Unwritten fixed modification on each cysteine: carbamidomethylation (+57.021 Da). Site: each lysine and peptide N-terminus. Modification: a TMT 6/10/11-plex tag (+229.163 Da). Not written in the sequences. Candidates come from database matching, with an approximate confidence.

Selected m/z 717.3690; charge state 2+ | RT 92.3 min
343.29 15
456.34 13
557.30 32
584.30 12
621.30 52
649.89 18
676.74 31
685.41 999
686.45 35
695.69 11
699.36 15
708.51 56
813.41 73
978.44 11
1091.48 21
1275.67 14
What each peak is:
| m/z | ion |
|---|---|
| 621.30 | y(5) |
| 978.44 | y(8) |
| 1091.48 | y(9) |
| 343.29 | b(1) |
| 584.30 | b(3) |
| 813.41 | b(5) |
| 708.51 | precursor-H2O^2 |
Rank 1: LLQNDM[+15.9949]NNAR (confidence 0.90)
Precursor error: -4.3 ppm; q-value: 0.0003; Observed mass: 1432.723 Da; Peptide ends: one end was not made by the enzyme; Stretches of unproven order: N4-D5, M6-R10

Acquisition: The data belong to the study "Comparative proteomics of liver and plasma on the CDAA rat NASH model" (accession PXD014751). Species sampled: Rattus norvegicus. Proteolysis: trypsin. Fragmentation: CID; instrument: Orbitrap Fusion Lumos. Fragment tolerance: 0.5 m/z.